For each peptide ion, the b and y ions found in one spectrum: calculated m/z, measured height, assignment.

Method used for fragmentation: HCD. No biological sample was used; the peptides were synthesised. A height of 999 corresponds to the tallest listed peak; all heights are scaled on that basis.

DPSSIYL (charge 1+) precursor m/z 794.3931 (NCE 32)
213.087 480 b2
295.165 559 y2
300.119 599 b3
387.151 999 b4
495.281 80 y4
500.235 719 b5
663.298 400 b6

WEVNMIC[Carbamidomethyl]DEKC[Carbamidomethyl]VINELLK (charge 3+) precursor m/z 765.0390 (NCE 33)
147.113 440 y1
260.197 460 y2
316.129 999 b2
373.281 220 y3
415.198 120 b3
502.324 70 y4
558.826 60 y9²⁺
616.366 350 y5
623.347 100 y10²⁺
680.861 110 y11²⁺
729.451 340 y6
760.876 579 y12²⁺
817.418 460 y13²⁺
828.519 220 y7
839.375 70 b13²⁺
882.938 240 y14²⁺
939.960 539 y15²⁺
988.550 460 y8
989.494 959 y16²⁺
1054.015 420 y17²⁺
1116.645 170 y9
1245.687 180 y10
1360.714 180 y11
1520.745 420 y12
1633.829 110 y13

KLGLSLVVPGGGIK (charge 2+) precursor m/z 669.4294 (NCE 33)
147.113 203 y1
242.186 108 b2
260.197 40 y2
299.208 40 b3
317.218 40 y3
374.240 40 y4
412.292 81 b4
431.261 40 y5
499.324 54 b5
528.314 999 y6
612.408 54 b6
627.382 243 y7
711.476 95 b7
726.451 149 y8
810.545 162 b8
839.535 108 y9
926.567 243 y10
1039.651 27 y11
1078.662 54 b12
1096.672 216 y12
1191.746 27 b13
1209.757 67 y13

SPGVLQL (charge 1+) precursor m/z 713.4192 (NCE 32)
185.092 160 b2
242.114 829 b3
260.160 210 y2
341.182 999 b4
373.245 200 y3
454.266 649 b5
582.325 270 b6
626.387 160 y6